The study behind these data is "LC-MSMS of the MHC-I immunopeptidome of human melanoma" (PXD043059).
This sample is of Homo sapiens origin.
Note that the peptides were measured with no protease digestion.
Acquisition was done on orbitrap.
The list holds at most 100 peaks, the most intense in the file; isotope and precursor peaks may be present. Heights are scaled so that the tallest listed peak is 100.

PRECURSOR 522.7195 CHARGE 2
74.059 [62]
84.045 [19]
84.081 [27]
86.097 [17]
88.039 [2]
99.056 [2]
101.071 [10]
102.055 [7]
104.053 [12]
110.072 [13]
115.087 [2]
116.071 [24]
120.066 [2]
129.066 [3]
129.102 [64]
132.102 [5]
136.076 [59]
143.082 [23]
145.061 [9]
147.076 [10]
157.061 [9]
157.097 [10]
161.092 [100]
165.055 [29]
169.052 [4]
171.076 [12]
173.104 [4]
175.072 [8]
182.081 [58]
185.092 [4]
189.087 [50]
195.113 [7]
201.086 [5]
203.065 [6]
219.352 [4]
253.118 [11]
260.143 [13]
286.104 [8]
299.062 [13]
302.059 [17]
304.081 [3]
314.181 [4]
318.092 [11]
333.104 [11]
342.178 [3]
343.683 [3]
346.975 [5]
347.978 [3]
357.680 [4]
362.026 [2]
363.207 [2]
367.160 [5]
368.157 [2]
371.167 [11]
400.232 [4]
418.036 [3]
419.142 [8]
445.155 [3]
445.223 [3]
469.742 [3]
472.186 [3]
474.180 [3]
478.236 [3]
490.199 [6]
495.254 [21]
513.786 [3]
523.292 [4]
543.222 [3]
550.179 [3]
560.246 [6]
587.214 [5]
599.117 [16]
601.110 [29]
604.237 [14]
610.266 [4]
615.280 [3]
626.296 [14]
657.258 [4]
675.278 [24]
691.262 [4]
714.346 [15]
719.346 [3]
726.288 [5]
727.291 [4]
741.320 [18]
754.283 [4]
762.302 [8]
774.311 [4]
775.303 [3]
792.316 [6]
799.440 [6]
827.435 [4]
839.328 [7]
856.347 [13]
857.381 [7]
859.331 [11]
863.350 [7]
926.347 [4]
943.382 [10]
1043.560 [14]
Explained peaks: 182.081 (y1), 253.118 (y2), 367.160 (y3), 495.254 (y4), 626.296 (y5), 741.320 (y6), 371.167 (y6++), 856.347 (y7), 943.382 (y8), 472.186 (y8++), 189.087 (b2), 419.142 (b4), 550.179 (b5), 792.316 (b7), 863.350 (b8), 478.236 (y4-NH3), 839.328 (y7-NH3), 926.347 (y8-NH3), 171.076 (b2-H2O), 286.104 (b3-H2O), 774.311 (b7-H2O), 775.303 (b7-NH3), 74.059 (a1), 161.092 (a2), 175.072 (SD-CO internal), 203.065 (SD internal), 260.143 (MK internal), 314.181 (KNA internal), 318.092 (SDD internal), 445.223 (MKNA internal), 84.081 (K-NH3 immonium), 88.039 (D immonium), 104.053 (M immonium), 136.076 (Y immonium)
Best candidate: TSDDMKNAY (0.99)
Formula: C42H65N11O18S
Calculated monoisotopic mass: 1043.4230 Da
Mass error: +1.4 ppm
Share of listed intensity explained: 50%
Bonds covered: 8 of 8
Protein's organism: Homo sapiens
Residues whose order the peaks leave open: none